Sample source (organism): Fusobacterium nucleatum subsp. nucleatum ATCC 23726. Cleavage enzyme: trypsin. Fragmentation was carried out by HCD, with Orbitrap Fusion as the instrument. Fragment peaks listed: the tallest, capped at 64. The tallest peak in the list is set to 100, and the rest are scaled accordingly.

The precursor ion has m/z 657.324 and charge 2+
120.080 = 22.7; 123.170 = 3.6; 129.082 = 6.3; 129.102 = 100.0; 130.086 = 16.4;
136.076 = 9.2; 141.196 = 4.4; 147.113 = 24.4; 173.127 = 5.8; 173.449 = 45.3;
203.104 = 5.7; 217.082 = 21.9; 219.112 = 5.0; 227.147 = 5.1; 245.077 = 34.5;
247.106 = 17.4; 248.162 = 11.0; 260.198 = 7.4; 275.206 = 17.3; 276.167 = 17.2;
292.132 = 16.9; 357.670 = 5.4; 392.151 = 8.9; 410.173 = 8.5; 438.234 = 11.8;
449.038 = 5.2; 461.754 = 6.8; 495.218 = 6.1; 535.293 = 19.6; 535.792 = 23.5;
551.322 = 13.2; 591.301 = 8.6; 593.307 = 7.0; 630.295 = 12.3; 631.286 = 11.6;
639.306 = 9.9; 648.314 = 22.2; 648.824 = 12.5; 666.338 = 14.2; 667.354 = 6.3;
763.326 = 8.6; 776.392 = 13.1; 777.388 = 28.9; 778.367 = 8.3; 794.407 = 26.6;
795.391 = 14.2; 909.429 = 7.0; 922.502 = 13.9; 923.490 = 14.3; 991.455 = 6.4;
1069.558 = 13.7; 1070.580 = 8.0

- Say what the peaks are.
  147.11: y1 +K
275.21: y2 +K
438.23: y3 +M[Dioxidation]
551.32: y4 +L
666.34: y5 +D
794.41: y6 +Q
922.50: y7 +K
461.75: y7^2
1069.56: y8 +F
535.29: y8^2
245.08: b2 +DE
392.15: b3 +F
763.33: b6 +KQD
129.10: y1-H2O
130.09: y1-NH3
776.39: y6-H2O
777.39: y6-NH3
591.30: y9-NH3^2
630.30: b5-H2O
217.08: a2
648.31: parent-H2O^2
292.13: internal-M[Dioxidation]K
120.08: F immonium
535.79: y8^2 M+1

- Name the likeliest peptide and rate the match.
  DEFKQDLM[Dioxidation]KK, strong, 90%

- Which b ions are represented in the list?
  b2, b3 and b6.

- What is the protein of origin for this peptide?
  UDP-N-acetylglucosamine 4,6-dehydratase (pseB, D5RFG3), residues 39 to 48.

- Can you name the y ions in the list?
  y1, y2, y3, y4, y5, y6, y7 and y8.